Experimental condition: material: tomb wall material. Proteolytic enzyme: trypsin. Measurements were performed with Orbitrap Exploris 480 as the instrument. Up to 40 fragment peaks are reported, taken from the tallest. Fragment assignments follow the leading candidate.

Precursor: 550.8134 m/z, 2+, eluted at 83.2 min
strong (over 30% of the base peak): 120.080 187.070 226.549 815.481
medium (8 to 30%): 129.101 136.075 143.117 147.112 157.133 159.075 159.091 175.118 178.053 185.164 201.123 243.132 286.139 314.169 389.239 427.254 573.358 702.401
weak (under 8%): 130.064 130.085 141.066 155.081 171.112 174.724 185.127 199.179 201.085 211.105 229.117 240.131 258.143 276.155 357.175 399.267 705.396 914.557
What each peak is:
y1 147.112
y2 276.155
y3 389.239
y5 573.358
y6 702.401
y7 815.481
y8 914.557
b2 187.070
b3 286.139
y1-H2O 129.101
y1-NH3 130.085
a2 159.075
a3 258.143
int LEA 314.169
int LEAL 427.254
Plausible peptides:
1. DAVLEALLEK - 0.99
Modified residues: none
Chemical formula: C49H85N11O17
Matched intensity: 42%
Order not fixed by the main ion series: D1-A2, A6-L7